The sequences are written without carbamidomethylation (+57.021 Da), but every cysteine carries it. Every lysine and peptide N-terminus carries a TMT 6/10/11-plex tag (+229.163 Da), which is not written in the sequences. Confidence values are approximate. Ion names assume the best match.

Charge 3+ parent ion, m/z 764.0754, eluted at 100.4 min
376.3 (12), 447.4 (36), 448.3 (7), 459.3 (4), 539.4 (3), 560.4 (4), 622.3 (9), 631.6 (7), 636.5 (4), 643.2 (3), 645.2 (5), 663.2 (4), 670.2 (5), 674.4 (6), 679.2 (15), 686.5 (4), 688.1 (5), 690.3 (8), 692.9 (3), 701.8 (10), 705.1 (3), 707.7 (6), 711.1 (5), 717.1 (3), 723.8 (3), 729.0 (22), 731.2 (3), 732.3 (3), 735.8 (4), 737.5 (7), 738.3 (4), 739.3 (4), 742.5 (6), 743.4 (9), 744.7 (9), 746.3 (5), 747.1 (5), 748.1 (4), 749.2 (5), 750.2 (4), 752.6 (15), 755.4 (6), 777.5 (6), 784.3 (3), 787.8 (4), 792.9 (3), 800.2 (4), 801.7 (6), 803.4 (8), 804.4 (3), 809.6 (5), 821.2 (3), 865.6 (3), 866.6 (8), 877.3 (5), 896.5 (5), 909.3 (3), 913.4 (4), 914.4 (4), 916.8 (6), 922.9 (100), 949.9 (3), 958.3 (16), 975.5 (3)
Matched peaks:
  376.3 y1+
  447.4 y2+
  560.4 y3+
  674.4 y4+
  459.3 b2+
  744.7 b11++
  922.9 b14++
  896.5 b6-NH3+
  622.3 b9-H2O++
  958.3 b15++ or y15-H2O++
  448.3 y2+ iso1
Peptide candidates:
1) QTPNNEM[Oxidation]NSLLENIAK | 0.99
Chemical formula: C91[13C]8H166N24[15N]2O33S
Error: +0.1 ppm
Bond coverage: 6 of 15
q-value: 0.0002
From protein: Mediator of RNA polymerase II transcription subunit 12 (MED12, Q93074)
Protein positions: 1369-1384
Precursor neutral mass: 2289.204 Da
Order not fixed by the main ion series: Q1-T2, P3-L11

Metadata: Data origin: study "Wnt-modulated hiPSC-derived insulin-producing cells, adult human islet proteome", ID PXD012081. This sample is of Homo sapiens origin. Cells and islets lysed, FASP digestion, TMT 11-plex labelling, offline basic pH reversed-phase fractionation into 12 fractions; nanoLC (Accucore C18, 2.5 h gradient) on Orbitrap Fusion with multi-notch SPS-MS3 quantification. Sample conditions: run type: fraction series; material: hiPSC-derived pancreatic endocrine cells and adult pancreatic islets (mixed in TMT pool); extract: basic pH reversed-phase peptide fraction. Digestion was done with trypsin. MS instrument: Orbitrap Fusion | fragmentation: CID. Fragments were measured at unit resolution, so match them within 0.5 m/z.